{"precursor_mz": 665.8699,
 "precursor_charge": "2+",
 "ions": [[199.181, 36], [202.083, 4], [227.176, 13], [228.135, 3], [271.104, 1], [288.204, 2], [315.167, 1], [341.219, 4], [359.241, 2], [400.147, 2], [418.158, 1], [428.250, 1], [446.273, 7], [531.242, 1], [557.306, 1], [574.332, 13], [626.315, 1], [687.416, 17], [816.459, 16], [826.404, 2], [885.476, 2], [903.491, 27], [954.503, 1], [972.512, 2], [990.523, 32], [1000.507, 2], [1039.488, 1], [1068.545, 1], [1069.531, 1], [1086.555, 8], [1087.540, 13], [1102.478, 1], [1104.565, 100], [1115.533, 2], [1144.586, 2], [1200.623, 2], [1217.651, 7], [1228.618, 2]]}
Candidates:
1) LLNSIIQGSTER, 45%
2) LLNISIQGSTER, 30%
Neutral mass: 1329.725 Da
What each peak is under the best match: 199.181 -> a2; 202.083 -> internal-NS; 227.176 -> b2; 228.135 -> internal-LN; 315.167 -> internal-LNS; 341.219 -> b3; 428.250 -> b4; 885.476 -> y8-H2O; 903.491 -> y8; 972.512 -> y9-H2O; 990.523 -> y9; 1086.555 -> y10-H2O; 1087.540 -> y10-NH3; 1104.565 -> y10; 1200.623 -> y11-NH3; 1217.651 -> y11

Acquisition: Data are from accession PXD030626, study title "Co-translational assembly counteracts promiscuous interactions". Sample origin: Saccharomyces cerevisiae. Experimental condition: material: affinity pull-down eluate. The enzyme used for digestion was trypsin. The spectra were recorded on Orbitrap Fusion Lumos. Fragments with a clear isotope pattern were recalculated as singly charged ions.